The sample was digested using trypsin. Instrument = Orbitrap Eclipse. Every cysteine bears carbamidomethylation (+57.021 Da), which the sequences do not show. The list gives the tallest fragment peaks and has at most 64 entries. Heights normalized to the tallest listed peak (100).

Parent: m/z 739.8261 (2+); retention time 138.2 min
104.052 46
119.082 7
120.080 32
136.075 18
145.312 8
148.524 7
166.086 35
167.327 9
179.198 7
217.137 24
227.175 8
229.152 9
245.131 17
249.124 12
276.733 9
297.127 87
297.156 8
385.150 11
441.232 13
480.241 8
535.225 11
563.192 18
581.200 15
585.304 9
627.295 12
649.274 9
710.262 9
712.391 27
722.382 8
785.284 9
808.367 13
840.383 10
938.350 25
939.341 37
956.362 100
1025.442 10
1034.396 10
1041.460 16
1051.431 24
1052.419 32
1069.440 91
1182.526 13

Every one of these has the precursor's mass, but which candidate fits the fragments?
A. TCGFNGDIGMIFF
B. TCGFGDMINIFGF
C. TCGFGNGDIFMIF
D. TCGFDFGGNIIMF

Chosen: D (TCGFDFGGNIIMF).

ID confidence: 0.99
Labelled peaks:
* 104.052 = immonium M
* 120.080 = immonium F
* 166.086 = y_1
* 217.137 = int. IM-CO
* 227.175 = int. II
* 245.131 = int. IM
* 297.127 = y_2
* 563.192 = b_5-H2O
* 581.200 = b_5
* 710.262 = b_6-H2O
* 785.284 = b_7
* 938.350 = b_9-H2O
* 956.362 = b_9
* 1051.431 = b_10-H2O
* 1052.419 = b_10-NH3
* 1069.440 = b_10
* 1182.526 = b_11